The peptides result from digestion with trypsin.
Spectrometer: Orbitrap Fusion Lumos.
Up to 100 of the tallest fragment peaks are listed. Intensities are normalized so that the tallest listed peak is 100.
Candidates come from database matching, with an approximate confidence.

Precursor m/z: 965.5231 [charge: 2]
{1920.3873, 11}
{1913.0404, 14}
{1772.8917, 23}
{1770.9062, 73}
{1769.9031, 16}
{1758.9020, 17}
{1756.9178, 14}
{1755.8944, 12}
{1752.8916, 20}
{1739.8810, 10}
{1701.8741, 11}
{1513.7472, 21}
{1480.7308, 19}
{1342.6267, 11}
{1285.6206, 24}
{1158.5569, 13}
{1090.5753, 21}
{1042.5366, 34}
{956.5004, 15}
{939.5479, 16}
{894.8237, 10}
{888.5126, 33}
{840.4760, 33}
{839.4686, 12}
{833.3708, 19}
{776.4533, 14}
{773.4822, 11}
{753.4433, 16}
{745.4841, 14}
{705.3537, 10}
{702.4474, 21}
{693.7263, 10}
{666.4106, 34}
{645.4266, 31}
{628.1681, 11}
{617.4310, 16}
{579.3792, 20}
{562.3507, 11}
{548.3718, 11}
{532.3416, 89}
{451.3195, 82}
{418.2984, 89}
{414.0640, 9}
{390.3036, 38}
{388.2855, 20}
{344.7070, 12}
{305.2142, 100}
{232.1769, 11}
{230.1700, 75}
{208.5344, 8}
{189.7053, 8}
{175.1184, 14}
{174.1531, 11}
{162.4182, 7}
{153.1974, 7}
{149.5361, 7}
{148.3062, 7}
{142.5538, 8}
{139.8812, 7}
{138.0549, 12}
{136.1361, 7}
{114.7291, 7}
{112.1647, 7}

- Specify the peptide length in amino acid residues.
  A total of 13 residues.

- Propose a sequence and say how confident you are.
  (tmtpro)-LNLGADSDSSSQK(tmtpro)
Conf.: very high, 99%
Also possible: -

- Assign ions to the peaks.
  451.3195 is y(1)+, 579.3792 is y(2)+, 666.4106 is y(3)+, 753.4433 is y(4)+, 840.4760 is y(5)+, 1042.5366 is y(7)+, 1285.6206 is y(10)+, 418.2984 is b(1)+, 532.3416 is b(2)+, 645.4266 is b(3)+, 702.4474 is b(4)+, 773.4822 is b(5)+, 888.5126 is b(6)+, 1090.5753 is b(8)+, 562.3507 is y(2)-NH3+, 390.3036 is a(1)+, 617.4310 is a(3)+, 305.2142 is tag ion

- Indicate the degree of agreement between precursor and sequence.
  From the calculated m/z, 965.5223, an error of +0.8 ppm follows.

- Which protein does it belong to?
  Serine/threonine-protein kinase N1 (Pkn1, P70268), residues 556 to 568.

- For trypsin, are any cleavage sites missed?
  No missed sites.

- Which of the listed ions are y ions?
  y1, y2, y3, y4, y5, y7 and y10.